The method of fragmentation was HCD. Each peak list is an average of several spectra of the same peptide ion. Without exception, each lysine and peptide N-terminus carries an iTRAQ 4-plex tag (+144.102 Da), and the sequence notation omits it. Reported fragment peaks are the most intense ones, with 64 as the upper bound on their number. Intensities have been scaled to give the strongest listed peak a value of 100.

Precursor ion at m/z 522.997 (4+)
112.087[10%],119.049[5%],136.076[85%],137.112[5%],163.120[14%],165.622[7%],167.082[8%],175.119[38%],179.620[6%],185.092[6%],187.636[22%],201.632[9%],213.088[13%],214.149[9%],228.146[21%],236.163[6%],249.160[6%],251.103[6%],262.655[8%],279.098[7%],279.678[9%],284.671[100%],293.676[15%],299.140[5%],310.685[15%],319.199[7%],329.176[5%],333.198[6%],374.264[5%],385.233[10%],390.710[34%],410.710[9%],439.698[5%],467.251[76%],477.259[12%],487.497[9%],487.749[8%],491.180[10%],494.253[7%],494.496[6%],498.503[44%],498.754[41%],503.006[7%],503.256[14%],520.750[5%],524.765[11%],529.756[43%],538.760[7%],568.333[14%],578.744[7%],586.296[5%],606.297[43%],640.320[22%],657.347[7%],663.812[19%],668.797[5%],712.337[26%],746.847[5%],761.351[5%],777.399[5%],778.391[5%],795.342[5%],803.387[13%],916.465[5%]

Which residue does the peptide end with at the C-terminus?
Arginine (R).

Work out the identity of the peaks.
112.087 Imm-R-NH3
136.076 Imm-Y
175.119 y1
185.092 int(PD-CO)
201.632 b2 2+
213.088 int(PD)
251.103 int(DY-CO)
279.098 int(DY)
284.671 b4-H3PO4 2+
329.176 y4 2+
333.198 b5-H3PO4 2+
374.264 a2
385.233 b2-NH3
390.710 b6-H3PO4 2+
410.710 y5 2+
439.698 b6 2+
467.251 y6 2+
477.259 y3-NH3
491.180 int(PDYD)
498.503 precursor-H3PO4 4+
498.754 precursor-H3PO4 4+ isotope
524.765 y7 2+
529.756 b8-H3PO4 2+
568.333 b4-H3PO4
578.744 b8 2+
586.296 b9-H3PO4 2+
606.297 y8 2+
640.320 y4-NH3
657.347 y4
663.812 y9 2+
712.337 y10 2+
746.847 y11-H3PO4 2+
803.387 y5-NH3
916.465 y6-NH3

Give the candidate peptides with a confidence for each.
RTPS[Phospho]PDYDLYYYRR 98%

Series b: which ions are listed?
b2, b6 and b8.